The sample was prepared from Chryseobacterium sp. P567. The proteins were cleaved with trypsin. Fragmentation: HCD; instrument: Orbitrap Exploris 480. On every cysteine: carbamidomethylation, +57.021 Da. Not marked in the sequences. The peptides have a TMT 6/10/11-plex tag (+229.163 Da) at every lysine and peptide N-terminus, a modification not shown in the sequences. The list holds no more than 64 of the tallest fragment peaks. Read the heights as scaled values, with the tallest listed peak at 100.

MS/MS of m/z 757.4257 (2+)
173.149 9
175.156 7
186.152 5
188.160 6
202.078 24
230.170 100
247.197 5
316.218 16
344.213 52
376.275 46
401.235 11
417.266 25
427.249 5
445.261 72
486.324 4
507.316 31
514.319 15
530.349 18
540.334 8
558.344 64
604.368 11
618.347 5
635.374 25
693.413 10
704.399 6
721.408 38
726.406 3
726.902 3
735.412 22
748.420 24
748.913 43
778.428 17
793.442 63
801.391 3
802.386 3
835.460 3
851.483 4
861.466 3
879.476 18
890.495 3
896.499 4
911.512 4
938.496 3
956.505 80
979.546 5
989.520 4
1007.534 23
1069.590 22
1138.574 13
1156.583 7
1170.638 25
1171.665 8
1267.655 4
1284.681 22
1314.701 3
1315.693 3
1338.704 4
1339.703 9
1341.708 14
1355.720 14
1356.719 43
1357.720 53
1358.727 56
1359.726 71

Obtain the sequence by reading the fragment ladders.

For precursor m/z 757.4257 and charge 2+: neutral mass 1512.837 Da.

y series, C-terminal residue first, counted from water plus a proton (19.018):
y1 376.275: +357.257 = K(+229.16)
y2 507.316: +131.041 = M
y3 635.374: +128.058 = Q
y5 793.442: +158.068 = tentatively A + S, or G + T, order unknown
y6 956.505: +163.063 = Y
y7 1069.590: +113.085 = L/I
y8 1170.638: +101.048 = T
Between the last y ion and the whole peptide (MH+): 343.21 = N with the terminal +229.16

b-ion series, N-terminus onward, starting at 1.007 (a proton):
b1 344.213: +343.206 = N with the terminal +229.16
b2 445.261: +101.048 = T
b3 558.344: +113.083 = L/I
b4 721.408: +163.064 = Y
b5 778.428: +57.020 = G
b6 879.476: +101.048 = T
b7 1007.534: +128.058 = Q
b8 1138.574: +131.040 = M
Mass difference, last b ion to MH+ minus H2O: 357.26 = K(+229.16)

Spectrum assigned to NTIYGTQMK (calc. 1512.838 Da). The mass differences alone cannot distinguish L from I.

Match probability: 0.99
What each peak is:
cleaved tag 230.170
a1 316.218
b1 344.213
y1 376.275
a2 417.266
b2-H2O 427.249
b2 445.261
y2 507.316
a3 530.349
b3-H2O 540.334
b3 558.344
y3-NH3 618.347
y3 635.374
a4 693.413
b4 721.408
prec-H2O(2+) 748.420
prec-NH3(2+) 748.913
b5 778.428
y5 793.442
a6 851.483
b6-H2O 861.466
b6 879.476
y6-H2O 938.496
y6 956.505
a7 979.546
b7-H2O 989.520
b7 1007.534
y7 1069.590
b8 1138.574
y8 1170.638